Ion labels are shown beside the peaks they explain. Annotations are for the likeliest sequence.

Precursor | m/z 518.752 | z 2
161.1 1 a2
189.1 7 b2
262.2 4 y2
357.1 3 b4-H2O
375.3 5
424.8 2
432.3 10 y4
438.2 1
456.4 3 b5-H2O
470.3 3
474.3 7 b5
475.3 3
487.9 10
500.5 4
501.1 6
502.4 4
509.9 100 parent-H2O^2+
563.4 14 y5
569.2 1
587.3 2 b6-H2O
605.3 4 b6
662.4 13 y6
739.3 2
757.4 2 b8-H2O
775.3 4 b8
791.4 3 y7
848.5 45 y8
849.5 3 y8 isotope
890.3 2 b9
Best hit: STGEVMGLDK
Match confidence: confident, 99%
Elemental formula: C42H73N11O17S
Calculated monoisotopic mass: 1035.4907 Da
Measured neutral mass: 1035.489 Da
Order taken from the database: S1-T2, G7-L8

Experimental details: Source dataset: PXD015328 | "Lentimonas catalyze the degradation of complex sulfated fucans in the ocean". The study examines how the marine verrucomicrobium Lentimonas sp. CC4 degrades complex sulfated fucans from brown algae using a large plasmid carrying many glycoside hydrolases and sulfatases. Proteomes were compared across cultures grown in minimal medium on different carbon sources (iota-carrageenan, galactose, fucose, and sulfated fucans from two algae), in triplicate. Sample conditions: organism: Lentimonas sp; material: cells; extract: soluble proteins, in-gel tryptic digest. Digestion: trypsin. These are CID spectra acquired on LTQ Orbitrap. Fragments were measured at unit resolution, so match them within 0.5 m/z.